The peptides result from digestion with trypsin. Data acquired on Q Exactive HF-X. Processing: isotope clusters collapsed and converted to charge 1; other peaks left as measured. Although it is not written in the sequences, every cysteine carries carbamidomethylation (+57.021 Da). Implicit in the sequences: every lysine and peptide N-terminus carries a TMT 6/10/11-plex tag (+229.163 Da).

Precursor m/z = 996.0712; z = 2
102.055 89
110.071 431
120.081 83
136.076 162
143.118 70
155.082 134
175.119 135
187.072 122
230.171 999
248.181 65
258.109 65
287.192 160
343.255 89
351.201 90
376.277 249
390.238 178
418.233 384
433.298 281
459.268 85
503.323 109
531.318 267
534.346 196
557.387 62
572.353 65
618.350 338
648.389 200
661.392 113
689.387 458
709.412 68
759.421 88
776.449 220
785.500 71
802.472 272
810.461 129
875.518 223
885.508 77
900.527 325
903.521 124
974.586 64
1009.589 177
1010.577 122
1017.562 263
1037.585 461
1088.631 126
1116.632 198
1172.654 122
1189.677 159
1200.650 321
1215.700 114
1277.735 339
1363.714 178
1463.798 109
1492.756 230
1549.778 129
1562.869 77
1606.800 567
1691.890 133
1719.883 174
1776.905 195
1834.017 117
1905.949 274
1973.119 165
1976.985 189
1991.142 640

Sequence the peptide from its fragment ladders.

The precursor sits at m/z 996.0712 with charge 2+, so the neutral mass is 1990.128 Da.

Take water plus a proton (19.018) as the start and read the y series from the C-terminus:
y1 376.277: +357.259 = K(+229.16)
y2 433.298: +57.021 = G
y3 534.346: +101.048 = T
y4 648.389: +114.043 = N
y5 776.449: +128.060 = Q
y6 875.518: +99.069 = V
y7 974.586: +99.068 = V
y8 1088.631: +114.045 = N
y9 1189.677: +101.046 = T
The gap from the last y ion to the whole peptide (MH+) is 801.46, which corresponds to a gap of unknown composition

b ladder, starting at 1.007 for a proton, read from the N-terminus:
b1 287.192: +286.185 = G with the terminal +229.16
b2 418.233: +131.041 = M
b3 531.318: +113.085 = L/I
b4 618.350: +87.032 = S
b5 689.387: +71.037 = A
b6 802.472: +113.085 = L/I
b7 903.521: +101.049 = T
b8 1017.562: +114.041 = N
b9 1116.632: +99.070 = V
b10 1215.700: +99.068 = V

The peptide in the match is GMLSAITNVVQNTGK, at 1990.129 Da by calculation. The mass differences alone cannot distinguish L from I.

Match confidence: very strong, 99%
Fragment ions: y1 +K at 376.277, y2 +G at 433.298, y3 +T at 534.346, y4 +N at 648.389, y5 +Q at 776.449, y6 +V at 875.518, y7 +V at 974.586, y8 +N at 1088.631, y9 +T at 1189.677, b1 +G at 287.192, b2 +M at 418.233, b3 +L at 531.318, b4 +S at 618.350, b5 +A at 689.387, b6 +I at 802.472, b7 +T at 903.521, b8 +N at 1017.562, b9 +V at 1116.632, b10 +V at 1215.700, y5-NH3 at 759.421, y9-NH3 at 1172.654, b7-H2O at 885.508, a2 at 390.238, a3 at 503.323, a5 at 661.392, precursor at 1991.142, tag ion at 230.171